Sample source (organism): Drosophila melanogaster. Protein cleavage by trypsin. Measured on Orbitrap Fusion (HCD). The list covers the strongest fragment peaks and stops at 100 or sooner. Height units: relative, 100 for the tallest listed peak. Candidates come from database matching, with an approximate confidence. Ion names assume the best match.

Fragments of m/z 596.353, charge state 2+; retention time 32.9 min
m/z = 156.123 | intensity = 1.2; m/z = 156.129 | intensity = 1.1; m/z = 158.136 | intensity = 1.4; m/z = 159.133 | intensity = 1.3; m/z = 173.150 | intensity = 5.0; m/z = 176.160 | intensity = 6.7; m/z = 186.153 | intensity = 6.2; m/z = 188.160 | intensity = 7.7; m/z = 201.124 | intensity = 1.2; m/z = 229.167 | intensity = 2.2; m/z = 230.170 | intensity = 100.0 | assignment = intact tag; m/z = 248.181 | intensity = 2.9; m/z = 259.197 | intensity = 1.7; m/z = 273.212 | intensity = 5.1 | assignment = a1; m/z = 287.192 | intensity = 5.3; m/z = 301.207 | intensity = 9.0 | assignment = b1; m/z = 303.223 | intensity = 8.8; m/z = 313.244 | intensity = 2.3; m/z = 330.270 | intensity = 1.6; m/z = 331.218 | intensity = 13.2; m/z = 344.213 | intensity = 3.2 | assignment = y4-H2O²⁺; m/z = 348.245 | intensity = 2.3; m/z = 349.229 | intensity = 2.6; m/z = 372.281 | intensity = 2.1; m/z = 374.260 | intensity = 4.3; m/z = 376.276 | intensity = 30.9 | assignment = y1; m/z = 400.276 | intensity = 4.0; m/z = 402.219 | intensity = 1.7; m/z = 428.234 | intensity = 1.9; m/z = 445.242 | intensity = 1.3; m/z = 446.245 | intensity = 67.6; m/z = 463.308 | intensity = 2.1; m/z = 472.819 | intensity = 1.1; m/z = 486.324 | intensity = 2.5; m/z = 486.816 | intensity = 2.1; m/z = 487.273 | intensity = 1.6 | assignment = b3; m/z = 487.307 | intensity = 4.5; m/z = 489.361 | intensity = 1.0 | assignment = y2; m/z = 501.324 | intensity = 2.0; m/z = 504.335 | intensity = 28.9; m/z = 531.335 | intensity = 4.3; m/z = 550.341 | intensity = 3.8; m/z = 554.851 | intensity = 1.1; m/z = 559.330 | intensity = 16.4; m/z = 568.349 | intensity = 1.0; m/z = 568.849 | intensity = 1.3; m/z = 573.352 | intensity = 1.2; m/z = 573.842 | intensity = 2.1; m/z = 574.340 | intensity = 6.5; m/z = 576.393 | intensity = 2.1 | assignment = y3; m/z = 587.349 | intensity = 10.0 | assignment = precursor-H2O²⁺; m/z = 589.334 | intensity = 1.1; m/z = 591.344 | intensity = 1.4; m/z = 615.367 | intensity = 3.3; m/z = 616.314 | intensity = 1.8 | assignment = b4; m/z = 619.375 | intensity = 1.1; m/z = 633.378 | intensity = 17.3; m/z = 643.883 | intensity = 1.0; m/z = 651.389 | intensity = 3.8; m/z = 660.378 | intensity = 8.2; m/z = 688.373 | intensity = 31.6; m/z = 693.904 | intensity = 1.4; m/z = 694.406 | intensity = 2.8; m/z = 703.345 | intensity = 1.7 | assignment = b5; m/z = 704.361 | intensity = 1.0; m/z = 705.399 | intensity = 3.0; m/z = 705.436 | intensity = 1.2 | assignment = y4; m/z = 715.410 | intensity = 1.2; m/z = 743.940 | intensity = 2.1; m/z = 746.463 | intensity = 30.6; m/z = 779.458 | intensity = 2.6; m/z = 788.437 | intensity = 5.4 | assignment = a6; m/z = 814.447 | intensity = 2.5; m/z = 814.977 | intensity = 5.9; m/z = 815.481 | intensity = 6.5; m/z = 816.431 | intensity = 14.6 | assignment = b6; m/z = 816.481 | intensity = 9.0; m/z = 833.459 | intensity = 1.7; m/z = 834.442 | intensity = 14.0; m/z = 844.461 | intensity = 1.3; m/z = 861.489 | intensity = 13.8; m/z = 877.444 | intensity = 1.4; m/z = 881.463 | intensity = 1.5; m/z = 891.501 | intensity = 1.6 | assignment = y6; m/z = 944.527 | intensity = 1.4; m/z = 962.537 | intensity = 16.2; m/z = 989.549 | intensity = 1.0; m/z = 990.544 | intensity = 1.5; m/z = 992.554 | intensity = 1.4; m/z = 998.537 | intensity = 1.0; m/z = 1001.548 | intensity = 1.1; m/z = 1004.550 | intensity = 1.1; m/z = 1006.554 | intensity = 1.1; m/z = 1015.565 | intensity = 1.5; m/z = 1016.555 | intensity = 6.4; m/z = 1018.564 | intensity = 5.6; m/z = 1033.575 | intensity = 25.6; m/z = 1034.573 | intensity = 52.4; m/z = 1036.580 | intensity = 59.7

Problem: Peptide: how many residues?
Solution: It has 7 residues.

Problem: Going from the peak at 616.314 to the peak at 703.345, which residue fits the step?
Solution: Between the peaks lies a gap of 87.031, matching serine (S), for which the residue mass is 87.032.

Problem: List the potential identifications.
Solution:
1. (tmt)-AGEESLK(tmt) - highly likely

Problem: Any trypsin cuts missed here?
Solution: None present.

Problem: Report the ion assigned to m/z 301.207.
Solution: m/z 301.207 is b1: the first residue (A), charge 1+.